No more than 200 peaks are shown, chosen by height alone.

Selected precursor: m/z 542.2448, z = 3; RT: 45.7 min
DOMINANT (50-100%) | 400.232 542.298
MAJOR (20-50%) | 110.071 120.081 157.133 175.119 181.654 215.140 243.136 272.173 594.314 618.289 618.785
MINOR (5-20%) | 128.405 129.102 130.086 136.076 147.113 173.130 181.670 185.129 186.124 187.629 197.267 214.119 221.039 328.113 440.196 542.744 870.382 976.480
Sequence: IEM[+15.9949]PDDWQGHPQR - 90%
Chemical formula: C69H101N21O23S
Calculated monoisotopic mass: 1623.7100 Da
Mass error: +1.6 ppm
Share of listed intensity explained: 33%
Bonds covered: 5 of 12
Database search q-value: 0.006
Protein match: NADH-quinone oxidoreductase subunit C (nuoC, P9WJH3)
Position in protein: 197-209
Precursor neutral mass: 1623.713 Da
Fragment assignments:
110.071  immonium H
175.119  y1
215.140  a2
243.136  b2
328.113  int. PDD
400.232  y3
594.314  y5
618.289  y10^2

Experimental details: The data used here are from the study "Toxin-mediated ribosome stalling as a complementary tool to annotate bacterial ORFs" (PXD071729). Species sampled: Mycobacterium tuberculosis H37Rv. The proteins had been digested by trypsin. Acquired on Orbitrap Eclipse.